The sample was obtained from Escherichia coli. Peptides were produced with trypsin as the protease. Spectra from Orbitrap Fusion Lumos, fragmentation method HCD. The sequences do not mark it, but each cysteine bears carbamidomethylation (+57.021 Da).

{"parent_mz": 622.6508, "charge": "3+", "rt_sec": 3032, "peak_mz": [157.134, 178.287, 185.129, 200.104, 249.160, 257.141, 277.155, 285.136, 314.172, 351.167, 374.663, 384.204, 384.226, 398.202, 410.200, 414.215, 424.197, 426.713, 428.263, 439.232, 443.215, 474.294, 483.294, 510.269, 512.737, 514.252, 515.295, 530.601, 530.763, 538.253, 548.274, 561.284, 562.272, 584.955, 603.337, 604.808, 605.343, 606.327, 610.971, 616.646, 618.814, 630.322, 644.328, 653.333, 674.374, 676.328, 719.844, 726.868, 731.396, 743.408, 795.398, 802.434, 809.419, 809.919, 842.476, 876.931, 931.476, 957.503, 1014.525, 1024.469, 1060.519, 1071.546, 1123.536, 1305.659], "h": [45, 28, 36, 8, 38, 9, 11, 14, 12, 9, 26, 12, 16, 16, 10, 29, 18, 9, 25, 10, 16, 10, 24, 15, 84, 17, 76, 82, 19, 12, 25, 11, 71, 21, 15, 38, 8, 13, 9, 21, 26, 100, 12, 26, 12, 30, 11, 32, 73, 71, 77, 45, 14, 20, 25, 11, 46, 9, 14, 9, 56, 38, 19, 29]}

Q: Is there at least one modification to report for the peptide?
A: Negative.

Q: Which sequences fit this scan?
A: LYHFPHGGDVIDSPGVR
Match probability: 0.99
Close rivals: none close

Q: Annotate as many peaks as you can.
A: 249.160 [a2] | 257.141 [HF-CO internal] | 277.155 [b2] | 285.136 [HF internal] | 398.202 [b6(2+)] | 414.215 [b3] | 426.713 [b7(2+)] | 428.263 [y4] | 443.215 [DVID internal] | 512.737 [b9(2+)] | 515.295 [y5] | 530.601 [y15(3+)] | 561.284 [b4] | 562.272 [b10(2+)] | 584.955 [y16(3+)] | 604.808 [y12(2+)] | 616.646 [prec-H2O(3+)] | 618.814 [b11(2+)] | 630.322 [y6] | 644.328 [y13-H2O(2+)] | 653.333 [y13(2+)] | 676.328 [b12(2+)] | 719.844 [b13(2+)] | 726.868 [y14(2+)] | 743.408 [y7] | 795.398 [b6] | 842.476 [y8] | 876.931 [y16(2+)] | 957.503 [y9] | 1014.525 [y10] | 1024.469 [b9] | 1071.546 [y11] | 1123.536 [b10] | 1305.659 [y13]